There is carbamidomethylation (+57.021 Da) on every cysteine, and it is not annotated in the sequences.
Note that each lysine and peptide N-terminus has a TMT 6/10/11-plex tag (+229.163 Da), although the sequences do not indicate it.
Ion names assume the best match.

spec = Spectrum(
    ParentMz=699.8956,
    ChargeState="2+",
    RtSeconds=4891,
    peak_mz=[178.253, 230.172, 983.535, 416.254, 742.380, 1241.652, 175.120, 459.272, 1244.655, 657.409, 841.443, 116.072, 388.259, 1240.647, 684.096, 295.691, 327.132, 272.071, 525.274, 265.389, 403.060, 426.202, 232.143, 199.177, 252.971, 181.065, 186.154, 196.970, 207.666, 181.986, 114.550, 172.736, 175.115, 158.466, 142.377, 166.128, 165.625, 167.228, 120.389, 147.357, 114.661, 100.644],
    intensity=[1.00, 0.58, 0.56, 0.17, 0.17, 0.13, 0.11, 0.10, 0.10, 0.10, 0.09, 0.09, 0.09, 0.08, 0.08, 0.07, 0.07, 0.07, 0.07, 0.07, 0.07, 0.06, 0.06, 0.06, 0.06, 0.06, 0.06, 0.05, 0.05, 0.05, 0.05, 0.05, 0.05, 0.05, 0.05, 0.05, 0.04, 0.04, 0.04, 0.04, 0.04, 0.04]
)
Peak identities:
  175.120 y1 +R
  232.143 y2 +G
  459.272 y4 +VQ
  657.409 y6 +VV
  983.535 y9 +PND
  416.254 b1 +W
  742.380 b4 +PND
  841.443 b5 +V
  388.259 a1
  327.132 PND internal
  426.202 PNDV internal
  525.274 PNDVV internal
  230.172 cleaved tag
Suggested sequence: WPNDVVVQGR
Conf.: confident, 99%
Lower-ranked matches: none
PTMs: only the fixed ones
Theoretical neutral mass: 1397.7618 Da
Mass error: +10.6 ppm
Matched intensity: 46%
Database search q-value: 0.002
Protein's organism: Desulfitobacterium hafniense
Neutral mass: 1397.777 Da

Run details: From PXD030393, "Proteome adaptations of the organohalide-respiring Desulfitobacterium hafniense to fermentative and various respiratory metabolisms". Sampled organism(s): Desulfitobacterium hafniense DCB-2. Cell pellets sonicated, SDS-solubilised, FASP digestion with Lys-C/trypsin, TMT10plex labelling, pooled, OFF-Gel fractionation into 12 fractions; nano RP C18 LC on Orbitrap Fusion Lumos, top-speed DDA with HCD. The sample: strain: DCB-2; material: cells; extract: OFF-Gel peptide fraction; fraction: 08. Proteins were proteolysed with trypsin. The peptide ions were fragmented by HCD; the mass spectrometer was Orbitrap Fusion Lumos.